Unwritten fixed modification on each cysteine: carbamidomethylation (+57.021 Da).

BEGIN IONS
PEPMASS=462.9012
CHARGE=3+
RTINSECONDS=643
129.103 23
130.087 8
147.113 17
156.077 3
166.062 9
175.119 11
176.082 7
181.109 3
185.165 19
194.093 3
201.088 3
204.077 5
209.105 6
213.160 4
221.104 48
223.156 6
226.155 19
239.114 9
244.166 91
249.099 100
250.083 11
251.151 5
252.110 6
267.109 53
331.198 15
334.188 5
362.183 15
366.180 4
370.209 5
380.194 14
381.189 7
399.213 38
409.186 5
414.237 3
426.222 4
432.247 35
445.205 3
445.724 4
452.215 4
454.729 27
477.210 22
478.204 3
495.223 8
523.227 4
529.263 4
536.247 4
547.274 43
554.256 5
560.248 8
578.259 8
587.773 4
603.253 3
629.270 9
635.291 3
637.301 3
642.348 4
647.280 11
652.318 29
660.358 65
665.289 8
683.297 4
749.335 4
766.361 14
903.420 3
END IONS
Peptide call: LVAEAHNPENHR (prob. 0.90)
Molecular formula: C58H91N21O19 | Theoretical neutral mass: 1385.6800 Da | Precursor error: +1.3 ppm | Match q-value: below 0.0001 | Stretches of unproven order: A3-A5, P8-E9, N10-H11
Fragment ions:
175.12 y1
426.22 y3
652.32 y5
766.36 y6
903.42 y7
452.22 y7^2
587.77 y10^2
637.30 y11^2
213.16 b2
635.29 y5-NH3
749.34 y6-NH3
529.26 b10-H2O^2
185.17 a2
Probably mixed in: EHIDTSPK, charge 2, m/z 463.73; its peaks: y1 147.11, y2 244.17, b2 267.11, y3 331.20, b3 380.19, y4 432.25, b4 495.22, y5 547.27, y6 660.36, b6 683.30

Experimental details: Species sampled: Moorella thermoacetica ATCC 39073. Sample conditions: strain: ATCC 39073. The protein sample was treated with trypsin for digestion. Instrument: Orbitrap Fusion Lumos, HCD.